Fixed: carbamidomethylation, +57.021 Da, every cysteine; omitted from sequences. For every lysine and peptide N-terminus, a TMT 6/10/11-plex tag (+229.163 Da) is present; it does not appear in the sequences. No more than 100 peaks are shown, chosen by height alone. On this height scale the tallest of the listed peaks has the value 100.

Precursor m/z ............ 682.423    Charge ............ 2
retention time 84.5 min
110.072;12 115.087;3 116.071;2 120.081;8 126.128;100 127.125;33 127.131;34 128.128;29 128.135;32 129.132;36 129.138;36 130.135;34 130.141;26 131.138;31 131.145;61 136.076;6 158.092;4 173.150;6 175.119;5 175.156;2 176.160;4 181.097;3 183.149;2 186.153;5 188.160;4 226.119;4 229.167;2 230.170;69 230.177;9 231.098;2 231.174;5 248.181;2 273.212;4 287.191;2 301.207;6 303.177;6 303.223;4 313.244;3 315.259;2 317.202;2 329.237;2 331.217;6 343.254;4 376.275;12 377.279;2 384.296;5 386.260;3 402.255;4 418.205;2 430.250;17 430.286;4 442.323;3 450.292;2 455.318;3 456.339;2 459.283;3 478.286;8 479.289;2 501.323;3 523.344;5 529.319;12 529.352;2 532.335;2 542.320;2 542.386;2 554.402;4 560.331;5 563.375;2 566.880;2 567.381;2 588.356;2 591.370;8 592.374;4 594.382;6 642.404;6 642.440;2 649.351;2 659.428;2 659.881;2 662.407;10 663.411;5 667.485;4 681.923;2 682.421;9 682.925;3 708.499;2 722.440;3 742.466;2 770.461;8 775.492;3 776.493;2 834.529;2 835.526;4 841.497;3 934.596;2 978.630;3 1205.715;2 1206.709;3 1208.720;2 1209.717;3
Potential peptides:
#1 AEVLQAFK: 99%
PTMs: only the fixed ones
Elemental formula: C58[13C]8H108N12[15N]2O16
Monoisotopic mass: 1362.8277 Da
Matched intensity: 74%
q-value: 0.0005
Observed mass: 1362.831 Da
Order taken from the database: none
Annotated peaks: 120.081: F immonium; 126.128: reporter; 127.125: reporter; 127.131: reporter; 128.128: reporter; 128.135: reporter; 129.132: reporter; 129.138: reporter; 130.135: reporter; 130.141: reporter; 131.138: reporter; 131.145: reporter; 230.170: intact tag; 231.174: intact tag M+1; 273.212: a_1; 301.207: b_1; 376.275: y_1; 377.279: y_1 M+1; 402.255: a_2; 430.250: b_2; 459.283: y_6-NH3++; 501.323: a_3; 523.344: y_2; 529.319: b_3; 594.382: y_3; 642.404: b_4; 682.421: precursor++; 682.925: precursor++ M+1; 722.440: y_4; 742.466: a_5; 770.461: b_5; 835.526: y_5; 841.497: b_6; 934.596: y_6

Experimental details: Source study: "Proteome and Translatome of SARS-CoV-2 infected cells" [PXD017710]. The sample was sourced from Homo sapiens. Conditions of this sample: run type: fraction series; material: cells; fraction: 7. Protein digestion was performed with trypsin. The spectra come from Q Exactive HF, and fragmentation was by HCD.